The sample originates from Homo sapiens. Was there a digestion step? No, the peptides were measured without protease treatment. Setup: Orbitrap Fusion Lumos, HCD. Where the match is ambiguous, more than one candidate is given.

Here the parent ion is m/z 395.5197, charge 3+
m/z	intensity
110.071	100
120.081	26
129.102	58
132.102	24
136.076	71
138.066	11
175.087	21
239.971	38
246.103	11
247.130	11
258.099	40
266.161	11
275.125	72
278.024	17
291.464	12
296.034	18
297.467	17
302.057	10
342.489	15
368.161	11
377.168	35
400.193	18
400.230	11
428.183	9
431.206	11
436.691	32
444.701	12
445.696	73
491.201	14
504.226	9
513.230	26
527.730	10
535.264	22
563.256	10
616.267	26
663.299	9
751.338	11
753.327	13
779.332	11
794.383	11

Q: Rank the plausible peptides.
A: HHTDQRDYI
Confidence: 0.98

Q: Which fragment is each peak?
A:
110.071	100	H immonium
120.081	26	n/a
129.102	58	n/a
132.102	24	y1
136.076	71	Y immonium
138.066	11	b2^2+
175.087	21	n/a
239.971	38	n/a
246.103	11	b4^2+
247.130	11	a2
258.099	40	n/a
266.161	11	n/a
275.125	72	b2
278.024	17	n/a
291.464	12	n/a
296.034	18	n/a
297.467	17	n/a
302.057	10	n/a
342.489	15	n/a
368.161	11	n/a
377.168	35	n/a
400.193	18	internal-DQR
400.230	11	n/a
428.183	9	n/a
431.206	11	n/a
436.691	32	b7-H2O^2+
444.701	12	n/a
445.696	73	b7^2+
491.201	14	b4
504.226	9	n/a
513.230	26	n/a
527.730	10	n/a
535.264	22	n/a
563.256	10	internal-QRDY
616.267	26	n/a
663.299	9	n/a
751.338	11	n/a
753.327	13	n/a
779.332	11	n/a
794.383	11	n/a

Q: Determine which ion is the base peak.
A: The annotation at m/z 110.071 is H immonium, which stands for the immonium ion of histidine.

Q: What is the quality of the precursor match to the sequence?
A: Theoretical m/z 395.5196; mass error +0.2 ppm.

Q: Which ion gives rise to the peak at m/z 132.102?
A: m/z: 132.102 | Ion: y1 | Description: the last residue (I), charge 1+

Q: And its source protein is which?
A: E3 ubiquitin-protein ligase ZFP91 (ZFP91, Q96JP5), residues 365 to 373.